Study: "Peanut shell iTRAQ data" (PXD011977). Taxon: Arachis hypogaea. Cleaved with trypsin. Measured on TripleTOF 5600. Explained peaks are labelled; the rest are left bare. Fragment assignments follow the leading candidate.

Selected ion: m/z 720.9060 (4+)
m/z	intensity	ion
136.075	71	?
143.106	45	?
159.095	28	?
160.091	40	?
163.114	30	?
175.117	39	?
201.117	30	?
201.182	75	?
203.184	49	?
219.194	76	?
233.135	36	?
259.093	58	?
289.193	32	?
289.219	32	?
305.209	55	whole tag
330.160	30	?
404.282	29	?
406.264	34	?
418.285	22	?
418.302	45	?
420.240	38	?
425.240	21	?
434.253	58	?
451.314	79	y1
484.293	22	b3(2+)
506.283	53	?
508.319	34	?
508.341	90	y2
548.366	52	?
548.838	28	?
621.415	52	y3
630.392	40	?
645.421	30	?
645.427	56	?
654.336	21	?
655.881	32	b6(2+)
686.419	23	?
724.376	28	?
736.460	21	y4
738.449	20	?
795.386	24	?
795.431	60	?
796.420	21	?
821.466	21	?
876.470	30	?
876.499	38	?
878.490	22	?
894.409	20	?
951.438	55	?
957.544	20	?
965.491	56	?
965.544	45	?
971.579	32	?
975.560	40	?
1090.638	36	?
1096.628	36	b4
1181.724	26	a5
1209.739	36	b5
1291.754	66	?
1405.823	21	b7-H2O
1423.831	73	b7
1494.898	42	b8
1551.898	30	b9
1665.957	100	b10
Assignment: (itraq8)-K(itraq8)TEEITLAGNMLSFDIGK(itraq8) with an M+1 precursor (moderate, 65%); or (itraq8)-K(itraq8)TEEITLAGN(deam)MLSFDIGK(itraq8) (very weak, 20%)
Either deamidation, or the instrument picked a heavier isotope.
Neutral mass: 2879.595 Da (M+1 peak)